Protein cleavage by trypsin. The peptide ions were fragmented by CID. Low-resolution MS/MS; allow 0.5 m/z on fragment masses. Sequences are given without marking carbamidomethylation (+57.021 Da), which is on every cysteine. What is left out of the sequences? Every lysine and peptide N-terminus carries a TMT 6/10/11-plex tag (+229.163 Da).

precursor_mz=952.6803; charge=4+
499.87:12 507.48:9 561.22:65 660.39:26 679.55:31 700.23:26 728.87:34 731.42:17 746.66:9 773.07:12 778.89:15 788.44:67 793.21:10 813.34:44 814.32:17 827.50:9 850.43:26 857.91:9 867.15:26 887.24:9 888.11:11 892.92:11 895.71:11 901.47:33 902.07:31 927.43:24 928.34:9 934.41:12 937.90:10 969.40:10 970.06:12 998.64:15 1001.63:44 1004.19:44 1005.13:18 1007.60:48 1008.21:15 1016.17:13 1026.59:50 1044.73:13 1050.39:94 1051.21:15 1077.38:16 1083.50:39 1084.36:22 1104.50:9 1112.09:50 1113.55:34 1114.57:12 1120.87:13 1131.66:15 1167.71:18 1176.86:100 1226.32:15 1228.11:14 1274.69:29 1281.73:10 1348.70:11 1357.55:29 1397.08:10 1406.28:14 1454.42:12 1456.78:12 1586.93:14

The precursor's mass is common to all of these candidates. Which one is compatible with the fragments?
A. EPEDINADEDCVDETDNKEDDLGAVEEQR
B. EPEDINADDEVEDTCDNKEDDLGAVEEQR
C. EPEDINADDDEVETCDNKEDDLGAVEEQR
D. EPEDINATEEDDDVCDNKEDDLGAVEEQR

Answer: B, EPEDINADDEVEDTCDNKEDDLGAVEEQR. b and y ions matched: 18 for A, 23 for B, 20 for C and 20 for D.

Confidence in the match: near certain
Identified fragments: 1176.86 [y18++], 788.44 [y7], 561.22 [y4], 1112.09 [y17++], 1004.19 [y15++], 813.34 [b5], 1113.55 [b8], 728.87 [b11++], 901.47 [y8], 1274.69 [b18++], 1357.55 [b10], 660.39 [y5], 700.23 [b4], 927.43 [b6], 731.42 [y6], 814.32 [b5 13C], 1226.32 [y19++], 1456.78 [b11], 1454.42 [b21++], 1114.57 [b8 13C], 1281.73 [y20-H2O++], 928.34 [b6 13C]